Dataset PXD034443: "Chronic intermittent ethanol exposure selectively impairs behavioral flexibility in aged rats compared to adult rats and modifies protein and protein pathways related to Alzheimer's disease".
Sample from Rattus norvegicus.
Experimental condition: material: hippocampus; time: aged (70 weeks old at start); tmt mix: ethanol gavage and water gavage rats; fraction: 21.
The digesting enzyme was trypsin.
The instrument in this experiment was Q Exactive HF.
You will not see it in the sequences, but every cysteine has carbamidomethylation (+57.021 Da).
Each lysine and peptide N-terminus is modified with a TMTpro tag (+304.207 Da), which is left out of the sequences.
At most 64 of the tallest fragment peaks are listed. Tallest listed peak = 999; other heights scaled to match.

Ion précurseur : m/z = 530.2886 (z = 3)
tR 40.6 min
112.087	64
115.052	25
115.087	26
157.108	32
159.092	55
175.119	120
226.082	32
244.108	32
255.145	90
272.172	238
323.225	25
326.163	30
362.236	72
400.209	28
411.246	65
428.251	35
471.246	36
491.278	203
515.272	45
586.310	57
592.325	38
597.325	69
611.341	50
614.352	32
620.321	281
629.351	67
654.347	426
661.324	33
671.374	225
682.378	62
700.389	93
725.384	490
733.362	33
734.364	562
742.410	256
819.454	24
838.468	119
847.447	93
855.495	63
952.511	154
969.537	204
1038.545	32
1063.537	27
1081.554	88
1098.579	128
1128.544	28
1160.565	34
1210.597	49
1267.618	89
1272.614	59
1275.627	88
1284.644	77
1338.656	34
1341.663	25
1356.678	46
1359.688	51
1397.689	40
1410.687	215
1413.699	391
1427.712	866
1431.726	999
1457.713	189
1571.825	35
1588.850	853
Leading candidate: GEENLAGWRPR - 0.99
Mods: only the fixed ones; Calculated mass: 1587.8442 Da; Precursor mass error: -0.2 ppm; Explained intensity: 57%; Backbone bonds with an ion: 9 of 10; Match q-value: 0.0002; Neutral mass: 1587.844 Da; Residues whose order the peaks leave open: W8-R9
Peak assignments:
112.087 → R-NH3 immonium
157.108 → y1-H2O
159.092 → W immonium
175.119 → y1
244.108 → int. GW
255.145 → y2-NH3
272.172 → y2
362.236 → b1
400.209 → int. GWR
411.246 → y3-NH3
428.251 → y7(2+)
471.246 → int. AGWR
491.278 → b2
592.325 → a3
597.325 → y4-NH3
614.352 → y4
620.321 → b3
654.347 → y5-NH3
671.374 → y5
725.384 → y6-NH3
734.364 → b4
742.410 → y6
819.454 → a5
838.468 → y7-NH3
847.447 → b5
855.495 → y7
952.511 → y8-NH3
969.537 → y8
1081.554 → y9-NH3
1098.579 → y9
1210.597 → y10-NH3
1588.850 → precursor